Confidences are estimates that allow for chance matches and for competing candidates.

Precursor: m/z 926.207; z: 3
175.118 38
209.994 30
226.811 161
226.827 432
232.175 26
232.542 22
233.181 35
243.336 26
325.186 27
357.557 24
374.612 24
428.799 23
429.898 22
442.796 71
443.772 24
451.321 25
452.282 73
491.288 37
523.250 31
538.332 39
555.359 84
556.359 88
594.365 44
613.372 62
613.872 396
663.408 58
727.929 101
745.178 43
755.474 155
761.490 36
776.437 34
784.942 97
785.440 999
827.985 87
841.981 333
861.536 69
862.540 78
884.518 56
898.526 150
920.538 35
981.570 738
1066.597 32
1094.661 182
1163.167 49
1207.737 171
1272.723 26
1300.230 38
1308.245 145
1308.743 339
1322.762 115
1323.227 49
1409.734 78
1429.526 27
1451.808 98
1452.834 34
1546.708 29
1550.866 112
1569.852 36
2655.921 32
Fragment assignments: 175.118: y1+ +R | 555.359: y5+ | 755.474: y7+ +SL | 884.518: y8+ +E | 981.570: y9+ +P | 491.288: y9++ | 1094.661: y10+ +L | 1207.737: y11+ +I | 1322.762: y12+ +D | 1451.808: y13+ +E | 1550.866: y14+ +V | 1163.167: y18++ | 452.282: b1+ +(tmtpro)-F | 442.796: b2++ +K(tmtpro) | 556.359: b4++ +LN | 613.872: b5++ +D | 663.408: b6++ +V | 727.929: b7++ +E | 785.440: b8++ +D | 841.981: b9++ +I | 898.526: b10++ +L | 538.332: y5-NH3+ | 776.437: b8-H2O++ | 920.538: precursor-NH3+++
Interpretation: (tmtpro)-FK(tmtpro)LNDVEDILPESLPLGIR
Assignment confidence: confident
PTMs: a TMTpro tag on the N-terminus and a TMTpro tag on K2; Calculated monoisotopic mass: 2775.6032 Da; Matched intensity: 65%; Backbone bonds with an ion: 13 of 18; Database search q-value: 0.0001; Observed mass: 2775.599 Da

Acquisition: The protease used was trypsin. The mass spectrometer was Orbitrap Fusion Lumos.